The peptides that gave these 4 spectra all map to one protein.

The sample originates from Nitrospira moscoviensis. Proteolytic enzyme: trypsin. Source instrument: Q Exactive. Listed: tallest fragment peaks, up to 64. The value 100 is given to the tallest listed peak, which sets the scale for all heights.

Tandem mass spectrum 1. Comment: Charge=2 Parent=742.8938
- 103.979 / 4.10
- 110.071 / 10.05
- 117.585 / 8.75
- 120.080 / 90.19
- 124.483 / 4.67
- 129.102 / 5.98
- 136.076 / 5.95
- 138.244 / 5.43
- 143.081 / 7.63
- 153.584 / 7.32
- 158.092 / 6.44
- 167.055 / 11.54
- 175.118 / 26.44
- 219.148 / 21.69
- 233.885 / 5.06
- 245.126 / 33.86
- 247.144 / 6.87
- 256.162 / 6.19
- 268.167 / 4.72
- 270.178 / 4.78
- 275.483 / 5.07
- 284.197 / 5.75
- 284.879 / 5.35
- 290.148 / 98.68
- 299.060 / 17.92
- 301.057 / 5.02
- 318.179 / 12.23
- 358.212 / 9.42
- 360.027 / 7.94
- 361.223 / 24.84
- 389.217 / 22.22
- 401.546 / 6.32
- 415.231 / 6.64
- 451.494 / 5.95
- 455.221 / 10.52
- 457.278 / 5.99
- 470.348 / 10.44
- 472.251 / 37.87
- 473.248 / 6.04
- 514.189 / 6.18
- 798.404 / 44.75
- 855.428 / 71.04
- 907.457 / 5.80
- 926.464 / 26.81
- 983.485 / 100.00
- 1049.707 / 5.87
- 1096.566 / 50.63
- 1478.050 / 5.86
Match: AAFVLGAGPQTPAER
Estimated confidence: 99%
Other possibilities: nothing close
Fragment matches:
- 103.979 / 4.10 none
- 110.071 / 10.05 none
- 117.585 / 8.75 none
- 120.080 / 90.19 imm F
- 124.483 / 4.67 none
- 129.102 / 5.98 none
- 136.076 / 5.95 none
- 138.244 / 5.43 none
- 143.081 / 7.63 b2
- 153.584 / 7.32 none
- 158.092 / 6.44 y1-NH3
- 167.055 / 11.54 none
- 175.118 / 26.44 y1
- 219.148 / 21.69 int(FV-CO)
- 233.885 / 5.06 none
- 245.126 / 33.86 none
- 247.144 / 6.87 int(FV)
- 256.162 / 6.19 none
- 268.167 / 4.72 none
- 270.178 / 4.78 int(VLG)
- 275.483 / 5.07 none
- 284.197 / 5.75 none
- 284.879 / 5.35 none
- 290.148 / 98.68 b3
- 299.060 / 17.92 none
- 301.057 / 5.02 none
- 318.179 / 12.23 int(AFV)
- 358.212 / 9.42 none
- 360.027 / 7.94 none
- 361.223 / 24.84 a4
- 389.217 / 22.22 b4
- 401.546 / 6.32 none
- 415.231 / 6.64 none
- 451.494 / 5.95 none
- 455.221 / 10.52 y4-NH3
- 457.278 / 5.99 none
- 470.348 / 10.44 none
- 472.251 / 37.87 y4
- 473.248 / 6.04 none
- 514.189 / 6.18 none
- 798.404 / 44.75 y7
- 855.428 / 71.04 y8
- 907.457 / 5.80 none
- 926.464 / 26.81 y9
- 983.485 / 100.00 y10
- 1049.707 / 5.87 none
- 1096.566 / 50.63 y11
- 1478.050 / 5.86 none

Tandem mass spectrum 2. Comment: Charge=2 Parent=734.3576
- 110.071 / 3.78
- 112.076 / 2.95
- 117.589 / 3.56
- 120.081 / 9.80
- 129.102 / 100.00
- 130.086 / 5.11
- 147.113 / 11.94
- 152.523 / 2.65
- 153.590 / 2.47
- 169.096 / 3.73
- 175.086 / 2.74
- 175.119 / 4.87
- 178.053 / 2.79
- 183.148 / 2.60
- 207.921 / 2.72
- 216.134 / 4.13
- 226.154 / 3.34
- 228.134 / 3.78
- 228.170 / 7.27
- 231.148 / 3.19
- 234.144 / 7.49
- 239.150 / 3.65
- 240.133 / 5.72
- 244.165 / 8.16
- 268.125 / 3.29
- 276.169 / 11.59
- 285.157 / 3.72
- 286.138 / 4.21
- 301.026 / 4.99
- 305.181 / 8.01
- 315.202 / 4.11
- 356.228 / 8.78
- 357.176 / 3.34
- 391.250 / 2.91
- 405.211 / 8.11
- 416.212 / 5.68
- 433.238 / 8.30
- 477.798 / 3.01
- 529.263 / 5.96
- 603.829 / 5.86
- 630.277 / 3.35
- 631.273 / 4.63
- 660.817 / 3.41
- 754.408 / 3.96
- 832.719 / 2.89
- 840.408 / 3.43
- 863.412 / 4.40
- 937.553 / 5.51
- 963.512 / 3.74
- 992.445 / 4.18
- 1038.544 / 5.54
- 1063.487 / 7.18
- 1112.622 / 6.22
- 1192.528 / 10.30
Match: FKEAEEAMVQASK
Estimated confidence: 99%
Other possibilities: nothing close
Fragment matches:
- 110.071 / 3.78 none
- 112.076 / 2.95 none
- 117.589 / 3.56 none
- 120.081 / 9.80 imm F
- 129.102 / 100.00 y1-H2O
- 130.086 / 5.11 y1-NH3
- 147.113 / 11.94 y1
- 152.523 / 2.65 none
- 153.590 / 2.47 none
- 169.096 / 3.73 none
- 175.086 / 2.74 none
- 175.119 / 4.87 none
- 178.053 / 2.79 none
- 183.148 / 2.60 none
- 207.921 / 2.72 none
- 216.134 / 4.13 y2-H2O
- 226.154 / 3.34 none
- 228.134 / 3.78 none
- 228.170 / 7.27 none
- 231.148 / 3.19 none
- 234.144 / 7.49 y2
- 239.150 / 3.65 none
- 240.133 / 5.72 none
- 244.165 / 8.16 none
- 268.125 / 3.29 none
- 276.169 / 11.59 b2
- 285.157 / 3.72 none
- 286.138 / 4.21 none
- 301.026 / 4.99 none
- 305.181 / 8.01 y3
- 315.202 / 4.11 none
- 356.228 / 8.78 none
- 357.176 / 3.34 none
- 391.250 / 2.91 none
- 405.211 / 8.11 b3
- 416.212 / 5.68 y4-NH3
- 433.238 / 8.30 y4
- 477.798 / 3.01 none
- 529.263 / 5.96 none
- 603.829 / 5.86 none
- 630.277 / 3.35 none
- 631.273 / 4.63 none
- 660.817 / 3.41 y12 2+
- 754.408 / 3.96 none
- 832.719 / 2.89 none
- 840.408 / 3.43 none
- 863.412 / 4.40 y8
- 937.553 / 5.51 none
- 963.512 / 3.74 none
- 992.445 / 4.18 none
- 1038.544 / 5.54 none
- 1063.487 / 7.18 y10
- 1112.622 / 6.22 none
- 1192.528 / 10.30 y11

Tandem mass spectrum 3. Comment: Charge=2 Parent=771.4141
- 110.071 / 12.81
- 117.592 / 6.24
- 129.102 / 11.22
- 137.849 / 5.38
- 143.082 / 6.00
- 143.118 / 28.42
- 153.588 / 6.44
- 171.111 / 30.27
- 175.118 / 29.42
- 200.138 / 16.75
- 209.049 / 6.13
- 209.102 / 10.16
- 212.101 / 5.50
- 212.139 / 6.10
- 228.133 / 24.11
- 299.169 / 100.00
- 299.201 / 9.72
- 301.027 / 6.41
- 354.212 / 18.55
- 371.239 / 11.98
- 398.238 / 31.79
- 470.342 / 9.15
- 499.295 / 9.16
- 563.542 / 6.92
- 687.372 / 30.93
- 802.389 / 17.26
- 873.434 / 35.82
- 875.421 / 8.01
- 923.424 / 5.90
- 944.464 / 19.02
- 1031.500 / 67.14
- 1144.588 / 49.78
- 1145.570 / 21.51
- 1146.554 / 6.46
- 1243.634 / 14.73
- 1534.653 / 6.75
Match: AVQVISAADTSGAPVR
Estimated confidence: 99%
Other possibilities: nothing close
Fragment matches:
- 110.071 / 12.81 none
- 117.592 / 6.24 none
- 129.102 / 11.22 none
- 137.849 / 5.38 none
- 143.082 / 6.00 int(AA)
- 143.118 / 28.42 a2
- 153.588 / 6.44 none
- 171.111 / 30.27 b2
- 175.118 / 29.42 y1
- 200.138 / 16.75 int(VQ-CO)
- 209.049 / 6.13 none
- 209.102 / 10.16 none
- 212.101 / 5.50 none
- 212.139 / 6.10 none
- 228.133 / 24.11 int(VQ)
- 299.169 / 100.00 b3
- 299.201 / 9.72 none
- 301.027 / 6.41 none
- 354.212 / 18.55 y3-NH3
- 371.239 / 11.98 y3
- 398.238 / 31.79 b4
- 470.342 / 9.15 none
- 499.295 / 9.16 y5
- 563.542 / 6.92 none
- 687.372 / 30.93 y7
- 802.389 / 17.26 y8
- 873.434 / 35.82 y9
- 875.421 / 8.01 none
- 923.424 / 5.90 none
- 944.464 / 19.02 y10
- 1031.500 / 67.14 y11
- 1144.588 / 49.78 y12
- 1145.570 / 21.51 none
- 1146.554 / 6.46 none
- 1243.634 / 14.73 none
- 1534.653 / 6.75 none

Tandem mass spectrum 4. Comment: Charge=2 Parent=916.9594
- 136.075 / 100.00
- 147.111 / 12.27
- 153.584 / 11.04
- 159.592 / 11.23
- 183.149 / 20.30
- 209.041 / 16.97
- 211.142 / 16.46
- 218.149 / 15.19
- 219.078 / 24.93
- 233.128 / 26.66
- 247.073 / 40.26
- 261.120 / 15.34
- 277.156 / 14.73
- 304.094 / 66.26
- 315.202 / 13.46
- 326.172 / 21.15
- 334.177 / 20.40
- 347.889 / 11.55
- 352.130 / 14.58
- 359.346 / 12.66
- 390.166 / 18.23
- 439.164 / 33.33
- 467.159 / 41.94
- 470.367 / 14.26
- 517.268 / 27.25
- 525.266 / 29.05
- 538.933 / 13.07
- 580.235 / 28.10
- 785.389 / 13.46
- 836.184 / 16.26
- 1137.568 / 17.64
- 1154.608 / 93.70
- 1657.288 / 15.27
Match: DMGYLVPLDAQINNAAK
Estimated confidence: 99%
Other possibilities: nothing close
Fragment matches:
- 136.075 / 100.00 imm Y
- 147.111 / 12.27 y1
- 153.584 / 11.04 none
- 159.592 / 11.23 none
- 183.149 / 20.30 int(PL-CO)
- 209.041 / 16.97 none
- 211.142 / 16.46 int(PL)
- 218.149 / 15.19 y2
- 219.078 / 24.93 a2
- 233.128 / 26.66 none
- 247.073 / 40.26 b2
- 261.120 / 15.34 none
- 277.156 / 14.73 none
- 304.094 / 66.26 b3
- 315.202 / 13.46 none
- 326.172 / 21.15 none
- 334.177 / 20.40 none
- 347.889 / 11.55 none
- 352.130 / 14.58 int(MGY)
- 359.346 / 12.66 none
- 390.166 / 18.23 none
- 439.164 / 33.33 a4
- 467.159 / 41.94 b4
- 470.367 / 14.26 none
- 517.268 / 27.25 y5
- 525.266 / 29.05 int(PLDAQ)
- 538.933 / 13.07 none
- 580.235 / 28.10 b5
- 785.389 / 13.46 none
- 836.184 / 16.26 none
- 1137.568 / 17.64 none
- 1154.608 / 93.70 y11
- 1657.288 / 15.27 none

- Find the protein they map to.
  Peptidase C14 caspase domain-containing protein (NITMOv2_3180, A0A0K2GFF4).

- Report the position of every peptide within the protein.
  DMGYLVPLDAQINNAAK (129-145), AVQVISAADTSGAPVR (199-214), AAFVLGAGPQTPAER (283-297), FKEAEEAMVQASK (387-399).

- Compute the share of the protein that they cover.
  13% coverage, from 61 of 457 residues.